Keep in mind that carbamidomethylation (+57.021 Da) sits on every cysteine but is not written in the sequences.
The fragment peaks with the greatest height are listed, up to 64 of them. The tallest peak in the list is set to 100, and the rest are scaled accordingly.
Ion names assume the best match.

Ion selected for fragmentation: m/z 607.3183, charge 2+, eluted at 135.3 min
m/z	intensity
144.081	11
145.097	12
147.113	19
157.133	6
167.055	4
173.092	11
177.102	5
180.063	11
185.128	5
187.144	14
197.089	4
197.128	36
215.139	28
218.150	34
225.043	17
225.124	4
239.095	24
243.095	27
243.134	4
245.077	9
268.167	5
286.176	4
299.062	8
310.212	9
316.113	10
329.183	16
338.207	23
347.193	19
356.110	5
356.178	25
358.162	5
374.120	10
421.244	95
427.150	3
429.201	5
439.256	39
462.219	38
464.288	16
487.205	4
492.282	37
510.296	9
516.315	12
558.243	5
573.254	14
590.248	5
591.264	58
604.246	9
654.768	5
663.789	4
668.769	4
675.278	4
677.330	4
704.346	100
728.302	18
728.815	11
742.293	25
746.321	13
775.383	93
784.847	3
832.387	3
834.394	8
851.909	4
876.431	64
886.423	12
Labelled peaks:
147.113,y(1) +K
218.150,y(2) +A
347.193,y(3) +E
462.219,y(4) +D
591.264,y(5) +E
704.346,y(6) +L
775.383,y(7) +A
876.431,y(8) +T
225.124,b(2) +[Gln->pyro-Glu]-QL
338.207,b(3) +L
439.256,b(4) +T
510.296,b(5) +A
329.183,y(3)-H2O
573.254,y(5)-H2O
421.244,b(4)-H2O
492.282,b(5)-H2O
197.128,a(2)
310.212,a(3)
145.097,int TA-CO
157.133,int AL-CO
173.092,int TA
185.128,int AL
187.144,int LT-CO
215.139,int LT
243.134,int LE
245.077,int ED
268.167,int LTA-H2O
286.176,int LTA
316.113,int DEA
356.110,int EDE-H2O
358.162,int LED
374.120,int EDE
429.201,int ALED
487.205,int LEDE
Proposed peptides:
1. [Gln->pyro-Glu]-QLLTALEDEAK (confidence 99%)
Mods: cyclisation to pyroglutamate on the N-terminus; Formula: C53H88N12O20; Monoisotopic mass: 1212.6238 Da; Precursor mass error: -1.4 ppm; Explained intensity: 73%; Backbone bonds with an ion: 9 of 10; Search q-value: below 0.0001; Source protein: Ribonuclease Y 1 (rny1, Q6MNQ3); Neutral mass: 1212.622 Da; Order taken from the database: Q1-L2

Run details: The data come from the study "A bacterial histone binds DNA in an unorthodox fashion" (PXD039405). Experimental condition: organism: Bdellovibrio bacteriovorus; material: cells; extract: whole cell extract; method: Q Exactive, HCD, 120 min gradient. Protein cleavage by trypsin. Fragmentation mode: HCD.